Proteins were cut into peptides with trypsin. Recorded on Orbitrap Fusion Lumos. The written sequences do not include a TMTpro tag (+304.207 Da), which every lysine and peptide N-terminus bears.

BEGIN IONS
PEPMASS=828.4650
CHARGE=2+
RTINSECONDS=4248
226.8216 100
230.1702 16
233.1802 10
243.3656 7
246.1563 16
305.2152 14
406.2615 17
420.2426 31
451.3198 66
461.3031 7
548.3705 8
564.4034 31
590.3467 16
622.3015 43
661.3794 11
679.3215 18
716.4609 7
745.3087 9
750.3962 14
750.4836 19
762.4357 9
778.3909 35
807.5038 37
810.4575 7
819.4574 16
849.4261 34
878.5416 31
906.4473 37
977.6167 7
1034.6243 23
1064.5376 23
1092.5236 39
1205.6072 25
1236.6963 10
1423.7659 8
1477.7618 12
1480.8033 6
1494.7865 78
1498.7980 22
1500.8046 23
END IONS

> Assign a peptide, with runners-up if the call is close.
DSDGVAGWIK
Posterior probability: 0.99
Other possibilities: n/a

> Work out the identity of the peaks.
y1+	451.3198
b3+	622.3015
b8+	1092.5236
b7+	906.4473
y4+	807.5038
b5+	778.3909
b6+	849.4261
y2+	564.4034
y5+	878.5416
b1+	420.2426
b9+	1205.6072
y7+	1034.6243
a8+	1064.5376
y3+	750.4836
b4+	679.3215
precursor-H2O++	819.4574
a5+	750.3962
intact tag	305.2152
y9+	1236.6963
y6+	977.6167

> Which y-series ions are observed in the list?
y1, y2, y3, y4, y5, y6, y7 and y9.

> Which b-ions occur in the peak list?
b1, b3, b4, b5, b6, b7, b8 and b9.

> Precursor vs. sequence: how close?
The computed m/z is 828.4661; the error is therefore -1.3 ppm.